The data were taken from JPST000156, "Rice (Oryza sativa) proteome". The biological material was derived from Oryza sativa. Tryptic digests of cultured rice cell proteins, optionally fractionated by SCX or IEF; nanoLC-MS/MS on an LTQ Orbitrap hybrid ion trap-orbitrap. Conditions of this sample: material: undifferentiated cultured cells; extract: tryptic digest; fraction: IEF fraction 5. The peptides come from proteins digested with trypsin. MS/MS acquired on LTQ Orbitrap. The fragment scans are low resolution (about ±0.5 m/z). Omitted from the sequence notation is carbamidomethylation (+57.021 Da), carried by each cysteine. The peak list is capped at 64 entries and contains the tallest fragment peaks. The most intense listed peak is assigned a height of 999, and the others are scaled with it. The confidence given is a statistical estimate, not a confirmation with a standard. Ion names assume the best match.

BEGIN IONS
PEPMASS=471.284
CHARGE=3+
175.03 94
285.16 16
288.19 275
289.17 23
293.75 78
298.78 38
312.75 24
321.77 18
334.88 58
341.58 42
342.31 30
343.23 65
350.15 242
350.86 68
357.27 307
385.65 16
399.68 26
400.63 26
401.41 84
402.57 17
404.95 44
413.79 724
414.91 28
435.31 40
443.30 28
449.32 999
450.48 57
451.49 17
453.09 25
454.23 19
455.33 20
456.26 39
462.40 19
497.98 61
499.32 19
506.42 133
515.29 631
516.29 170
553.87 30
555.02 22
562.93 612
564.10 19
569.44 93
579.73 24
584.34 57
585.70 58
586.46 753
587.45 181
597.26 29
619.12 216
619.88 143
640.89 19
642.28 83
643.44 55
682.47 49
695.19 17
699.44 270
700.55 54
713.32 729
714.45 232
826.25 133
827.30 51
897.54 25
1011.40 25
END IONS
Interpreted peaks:
- y1 +R, 175.03
- y2 +L, 288.19
- y3 +L, 401.41
- y4 +N, 515.29
- y5 +A, 586.46
- y5^2, 293.75
- y6 +I, 699.44
- y6^2, 350.15
- b4, 456.26
- b5 +W, 642.28
- b6 +A, 713.32
- b6^2, 357.27
- b7^2 +I, 413.79
- b8 +A, 897.54
- b8^2, 449.32
- b9 +N, 1011.40
- b9^2, 506.42
- b10^2 +L, 562.93
- b10-18^2, 553.87
- b11^2 or y11-18^2, 619.12
- y3+i, 402.57
- y4+i, 516.29
- y5+i, 587.45
- y6+i, 700.55
- b6+i, 714.45
Plausible peptides:
- RALDWAIANLLR	0.99
Formula: C64H106N20O16 | Calculated monoisotopic mass: 1410.8096 Da | Explained intensity: 81% | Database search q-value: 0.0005